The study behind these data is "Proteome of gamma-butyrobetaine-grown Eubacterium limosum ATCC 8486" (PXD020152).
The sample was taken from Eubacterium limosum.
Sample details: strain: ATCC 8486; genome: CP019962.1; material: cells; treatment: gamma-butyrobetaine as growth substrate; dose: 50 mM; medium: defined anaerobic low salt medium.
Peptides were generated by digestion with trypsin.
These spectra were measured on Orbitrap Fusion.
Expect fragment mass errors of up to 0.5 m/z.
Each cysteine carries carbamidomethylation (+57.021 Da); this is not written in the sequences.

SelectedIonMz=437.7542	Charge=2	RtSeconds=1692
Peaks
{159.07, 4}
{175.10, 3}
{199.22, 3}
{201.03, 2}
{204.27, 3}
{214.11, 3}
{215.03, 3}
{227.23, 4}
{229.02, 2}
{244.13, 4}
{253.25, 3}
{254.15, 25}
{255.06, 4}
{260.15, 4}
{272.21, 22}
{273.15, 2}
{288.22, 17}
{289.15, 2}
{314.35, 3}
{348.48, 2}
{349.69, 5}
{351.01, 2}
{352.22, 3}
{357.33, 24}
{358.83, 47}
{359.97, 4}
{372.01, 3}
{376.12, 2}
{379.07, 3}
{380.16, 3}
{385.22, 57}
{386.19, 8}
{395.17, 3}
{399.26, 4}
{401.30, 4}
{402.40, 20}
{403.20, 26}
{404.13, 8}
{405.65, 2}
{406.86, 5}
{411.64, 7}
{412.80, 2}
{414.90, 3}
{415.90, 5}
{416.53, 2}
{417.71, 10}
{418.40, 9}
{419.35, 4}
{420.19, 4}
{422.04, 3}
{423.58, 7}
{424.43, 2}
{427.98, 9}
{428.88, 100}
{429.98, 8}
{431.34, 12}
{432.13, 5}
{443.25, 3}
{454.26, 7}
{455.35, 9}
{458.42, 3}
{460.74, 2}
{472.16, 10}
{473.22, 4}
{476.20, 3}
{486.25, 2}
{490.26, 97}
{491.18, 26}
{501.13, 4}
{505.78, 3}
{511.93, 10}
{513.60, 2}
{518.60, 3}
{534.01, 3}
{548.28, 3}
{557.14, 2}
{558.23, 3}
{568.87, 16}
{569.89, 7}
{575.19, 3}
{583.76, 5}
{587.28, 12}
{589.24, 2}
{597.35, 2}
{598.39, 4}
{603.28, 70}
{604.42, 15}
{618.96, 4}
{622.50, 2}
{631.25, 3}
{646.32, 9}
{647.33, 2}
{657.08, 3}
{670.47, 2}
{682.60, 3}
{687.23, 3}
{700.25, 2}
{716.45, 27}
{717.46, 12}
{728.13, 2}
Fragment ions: y(1) +R 175.10, y(2) +I 288.22, y(3) +D 403.20, y(4) +S 490.26, y(5) +L 603.28, y(6) +L 716.45, y(6) 2+ 358.83, y(7) 2+ +S 402.40, b(2) +AS 159.07, b(3) +L 272.21, b(4) +L 385.22, b(6) +SD 587.28, b(3)-H2O 254.15, b(5)-H2O 454.26, a(3) 244.13, b(5) or y(4)-H2O 472.16, precursor-H2O 2+ 428.88, y(3) isotope 404.13, y(4) isotope 491.18, y(5) isotope 604.42, y(6) isotope 717.46
Top hit: ASLLSDIR
Confidence: secure, 99%
PTMs: none; Monoisotopic mass: 873.4920 Da; Precursor mass error: +2.1 ppm; Cleavages seen: 7 of 7; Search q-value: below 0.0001